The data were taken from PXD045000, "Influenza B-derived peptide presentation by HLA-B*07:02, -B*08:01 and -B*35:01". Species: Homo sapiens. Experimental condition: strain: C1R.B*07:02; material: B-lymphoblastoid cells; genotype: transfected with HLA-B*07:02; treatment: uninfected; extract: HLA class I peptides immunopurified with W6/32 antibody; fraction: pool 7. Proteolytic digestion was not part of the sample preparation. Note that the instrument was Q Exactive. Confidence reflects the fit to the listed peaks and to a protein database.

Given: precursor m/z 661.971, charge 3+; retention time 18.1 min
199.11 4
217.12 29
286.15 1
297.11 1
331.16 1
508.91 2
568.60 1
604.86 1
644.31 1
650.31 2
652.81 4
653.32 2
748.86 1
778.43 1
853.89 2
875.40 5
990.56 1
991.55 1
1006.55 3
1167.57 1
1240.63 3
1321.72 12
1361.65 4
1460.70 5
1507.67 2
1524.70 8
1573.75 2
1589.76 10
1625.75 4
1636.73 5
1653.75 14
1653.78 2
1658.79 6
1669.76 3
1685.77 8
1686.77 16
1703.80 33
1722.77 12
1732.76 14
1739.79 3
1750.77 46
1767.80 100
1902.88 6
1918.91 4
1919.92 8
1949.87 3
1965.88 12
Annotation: y2 (217.12) | y3 (331.16) | b2 (286.15) | b6 (778.43) | b9 (1167.57) | b10++ (652.81) | b11 (1361.65) | b12 (1524.70) | b13 (1653.75) | b14 (1767.80) | y2-H2O (199.11) | b10-CH4SO (1240.63) | b12-CH4SO (1460.70) | b12-NH3 (1507.67) | b13-CH4SO (1589.76) | b13-NH3 (1636.73) | b14-CH4SO (1703.80) | b14-NH3 (1750.77) | b14-H2O++ (875.40) | a13 (1625.75) | a14 (1739.79)
Candidate: ERHLNKM(+15.99)QNHGYENPT, good, 90%
Modified residues: oxidation on M7
Elemental formula: C82H126N28O28S
Theoretical neutral mass: 1982.9017 Da
Intensity explained: 69%
Bonds covered: 8 of 15
Organism: Homo sapiens
Residues whose order the peaks leave open: E1-R2, H3-K6, M7-N9, P15-T16